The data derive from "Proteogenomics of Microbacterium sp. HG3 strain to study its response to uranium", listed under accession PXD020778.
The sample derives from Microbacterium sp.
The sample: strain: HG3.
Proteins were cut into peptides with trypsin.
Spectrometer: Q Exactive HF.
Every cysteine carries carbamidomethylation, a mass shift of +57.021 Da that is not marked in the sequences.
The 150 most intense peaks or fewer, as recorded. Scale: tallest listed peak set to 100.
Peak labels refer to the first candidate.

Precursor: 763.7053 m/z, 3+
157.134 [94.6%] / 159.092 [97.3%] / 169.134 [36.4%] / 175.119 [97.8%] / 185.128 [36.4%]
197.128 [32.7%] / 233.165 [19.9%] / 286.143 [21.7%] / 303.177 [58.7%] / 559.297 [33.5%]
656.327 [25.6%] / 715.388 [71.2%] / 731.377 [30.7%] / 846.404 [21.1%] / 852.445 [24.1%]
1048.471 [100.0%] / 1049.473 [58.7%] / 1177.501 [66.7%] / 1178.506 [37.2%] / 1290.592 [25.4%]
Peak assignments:
157.134 → a2
159.092 → immonium W
169.134 → internal-PV-28
175.119 → y1
185.128 → b2
197.128 → internal-PV
303.177 → y2
656.327 → b7
731.377 → y5
846.404 → y6
852.445 → b9
1048.471 → y8
1049.473 → y8 iso1
1177.501 → y9
1178.506 → y9 iso1
1290.592 → y10
ID: ALGDLDAPVFLESDDEWLQR - very strong, 99%
Mods: none
Calculated monoisotopic mass: 2288.0961 Da
Share of listed intensity explained: 85%
Bonds covered: 10 of 19
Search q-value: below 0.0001